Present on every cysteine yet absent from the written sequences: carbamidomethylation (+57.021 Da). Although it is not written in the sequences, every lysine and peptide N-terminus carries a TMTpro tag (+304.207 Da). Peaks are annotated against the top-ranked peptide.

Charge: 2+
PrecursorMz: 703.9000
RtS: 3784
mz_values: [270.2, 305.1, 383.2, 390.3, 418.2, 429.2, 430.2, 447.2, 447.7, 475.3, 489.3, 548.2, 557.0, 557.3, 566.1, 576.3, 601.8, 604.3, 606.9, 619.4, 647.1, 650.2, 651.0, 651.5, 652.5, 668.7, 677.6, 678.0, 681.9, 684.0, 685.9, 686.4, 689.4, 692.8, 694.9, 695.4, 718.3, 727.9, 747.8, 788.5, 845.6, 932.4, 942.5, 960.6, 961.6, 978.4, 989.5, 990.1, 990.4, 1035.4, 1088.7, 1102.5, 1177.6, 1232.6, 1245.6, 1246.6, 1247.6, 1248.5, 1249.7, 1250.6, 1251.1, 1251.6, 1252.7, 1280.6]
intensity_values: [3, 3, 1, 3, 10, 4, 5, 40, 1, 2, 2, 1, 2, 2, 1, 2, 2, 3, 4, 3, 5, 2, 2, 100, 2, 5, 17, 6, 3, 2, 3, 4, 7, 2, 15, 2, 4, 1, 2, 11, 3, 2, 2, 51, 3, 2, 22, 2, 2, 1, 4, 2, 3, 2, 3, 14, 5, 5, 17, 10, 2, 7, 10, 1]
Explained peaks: 447.2: y4, 619.4: y6 +GD, 718.3: y7 +V, 989.5: y10 +GTL, 418.2: b1 +I, 689.4: b4 +GTL, 788.5: b5 +V, 845.6: b6 +G, 960.6: b7 +D, 1088.7: b8 +Q, 1232.6: b10 +GS, 429.2: y4-H2O, 430.2: y4-NH3, 390.3: a1, 694.9: prec-H2O(2+), 961.6: b7 M+1
Best match: IGTLVGDQGSR
Reliability: near certain, 99%
Also possible: none
Mods: only the fixed ones; Elemental formula: C53[13C]7H104N16[15N]2O20; Calculated mass: 1405.7850 Da; Bond coverage: 7 of 10; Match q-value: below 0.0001; Protein match: Uridylate kinase (pyrH, A0A291QGT2); Position in protein: 242-252; Measured neutral mass: 1405.785 Da

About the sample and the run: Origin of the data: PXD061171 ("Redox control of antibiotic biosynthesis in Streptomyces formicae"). Species sampled: Streptomyces formicae. Sample details: material: whole-cell biomass; medium: SFM agar; time: 5 days growth. The enzyme used for digestion was trypsin. Fragmentation was carried out by CID, with Orbitrap Eclipse as the instrument. Expect fragment mass errors of up to 0.5 m/z.